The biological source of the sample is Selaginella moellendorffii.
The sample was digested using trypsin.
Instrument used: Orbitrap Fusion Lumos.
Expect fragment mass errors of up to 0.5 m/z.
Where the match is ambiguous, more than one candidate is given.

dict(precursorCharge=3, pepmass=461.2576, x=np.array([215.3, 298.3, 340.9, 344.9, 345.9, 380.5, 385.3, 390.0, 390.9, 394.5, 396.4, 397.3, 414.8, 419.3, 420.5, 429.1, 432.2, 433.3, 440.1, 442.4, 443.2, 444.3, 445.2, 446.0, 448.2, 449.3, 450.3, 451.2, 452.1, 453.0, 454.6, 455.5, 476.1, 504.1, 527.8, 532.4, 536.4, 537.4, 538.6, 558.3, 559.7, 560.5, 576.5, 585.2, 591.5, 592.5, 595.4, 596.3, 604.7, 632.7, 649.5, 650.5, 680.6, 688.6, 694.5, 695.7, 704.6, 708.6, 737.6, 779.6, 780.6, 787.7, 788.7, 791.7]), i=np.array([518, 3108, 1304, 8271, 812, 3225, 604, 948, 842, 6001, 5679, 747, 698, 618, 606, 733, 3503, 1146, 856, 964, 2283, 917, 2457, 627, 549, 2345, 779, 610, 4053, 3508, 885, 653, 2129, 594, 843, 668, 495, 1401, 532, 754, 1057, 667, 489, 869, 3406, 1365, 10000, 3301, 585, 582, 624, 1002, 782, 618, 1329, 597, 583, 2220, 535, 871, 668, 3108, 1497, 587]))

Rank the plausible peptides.
VIHAVAPVYQER - secure

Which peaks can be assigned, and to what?
595.4 y4; 344.9 b7^2; 394.5 b8^2; 396.4 y6^2; 432.2 y3 or y7^2; 591.5 b6; 596.3 y4 isotope; 298.3 y4^2; 787.7 b8; 476.1 b9^2; 788.7 b8 isotope; 592.5 b6 isotope; 694.5 y5; 585.2 y10^2; 688.6 b7; 791.7 y6

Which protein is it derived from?
Macro domain-containing protein (SELMODRAFT_113024, D8SBP6), residues 127 to 138.

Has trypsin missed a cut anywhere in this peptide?
No.

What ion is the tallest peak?
m/z 595.4 represents y4, namely the last 4 residues (YQER), charge 1+.